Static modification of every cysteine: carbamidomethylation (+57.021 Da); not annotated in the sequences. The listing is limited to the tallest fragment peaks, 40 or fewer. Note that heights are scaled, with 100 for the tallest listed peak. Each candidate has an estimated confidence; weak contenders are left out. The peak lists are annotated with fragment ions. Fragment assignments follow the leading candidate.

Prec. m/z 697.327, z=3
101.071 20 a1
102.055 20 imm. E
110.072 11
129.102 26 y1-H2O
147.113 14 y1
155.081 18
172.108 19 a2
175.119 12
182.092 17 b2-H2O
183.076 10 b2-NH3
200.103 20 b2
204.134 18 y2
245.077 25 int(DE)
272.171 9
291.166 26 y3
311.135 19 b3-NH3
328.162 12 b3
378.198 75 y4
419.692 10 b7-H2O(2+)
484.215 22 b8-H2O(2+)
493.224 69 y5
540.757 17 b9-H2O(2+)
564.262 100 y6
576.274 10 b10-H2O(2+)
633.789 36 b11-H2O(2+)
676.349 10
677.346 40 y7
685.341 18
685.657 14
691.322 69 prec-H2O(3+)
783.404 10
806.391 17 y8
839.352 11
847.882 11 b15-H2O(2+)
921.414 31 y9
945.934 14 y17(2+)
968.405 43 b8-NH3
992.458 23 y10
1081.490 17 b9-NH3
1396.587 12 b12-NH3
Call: QAQQERDELADEIAN(deam)SSGK
Chance of being right: 99%
Modifications: deamidation on N15
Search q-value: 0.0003
Measured neutral mass: 2088.959 Da

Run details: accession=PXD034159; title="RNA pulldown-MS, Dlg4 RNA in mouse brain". The sample comes from Mus musculus. Conditions of this sample: material: brain lysate; extract: RNA pulldown eluate (biotin elution). Digestion: trypsin. What were the spectra measured on? Q Exactive HF.